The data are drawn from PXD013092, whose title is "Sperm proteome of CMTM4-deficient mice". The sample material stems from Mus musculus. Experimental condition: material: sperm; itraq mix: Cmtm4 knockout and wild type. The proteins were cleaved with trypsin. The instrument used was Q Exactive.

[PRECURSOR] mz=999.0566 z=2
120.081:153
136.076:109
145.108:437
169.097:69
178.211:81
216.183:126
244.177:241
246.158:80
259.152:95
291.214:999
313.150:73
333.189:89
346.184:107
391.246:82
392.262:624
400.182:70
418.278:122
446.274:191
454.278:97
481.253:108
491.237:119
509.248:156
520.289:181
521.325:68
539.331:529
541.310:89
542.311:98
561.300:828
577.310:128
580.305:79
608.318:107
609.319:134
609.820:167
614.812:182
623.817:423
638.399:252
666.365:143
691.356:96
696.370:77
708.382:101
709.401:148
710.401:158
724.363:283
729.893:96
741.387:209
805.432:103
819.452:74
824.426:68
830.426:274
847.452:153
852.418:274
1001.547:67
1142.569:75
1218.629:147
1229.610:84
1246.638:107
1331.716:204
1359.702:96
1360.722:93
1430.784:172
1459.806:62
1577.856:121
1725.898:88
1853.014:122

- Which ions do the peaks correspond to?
  y1 +K[iTRAQ4plex]	291.214
y2 +T	392.262
y3 +F	539.331
y4 +V	638.399
b1 +[iTRAQ4plex]-V	244.177
b2 +F	391.246
b3 +E	520.289
b4 +G	577.310
b5 +N	691.356
b6 +R	847.452
b9(2+) +PTN	580.305
b10 +S	1246.638
b10(2+)	623.817
b11 +I	1359.702
b12(2+) +V	729.893
y3-H2O	521.325
y12-H2O	1459.806
b6-NH3	830.426
b9-NH3	1142.569
b10-NH3	1229.610
b10-H2O(2+)	614.812
a1	216.183
a10	1218.629
a11	1331.716
int PTN	313.150
int PTNS	400.182
F immonium	120.081
intact tag	145.108

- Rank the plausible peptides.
  [iTRAQ4plex]-VFEGNRPTNSIVFTK[iTRAQ4plex] - 99%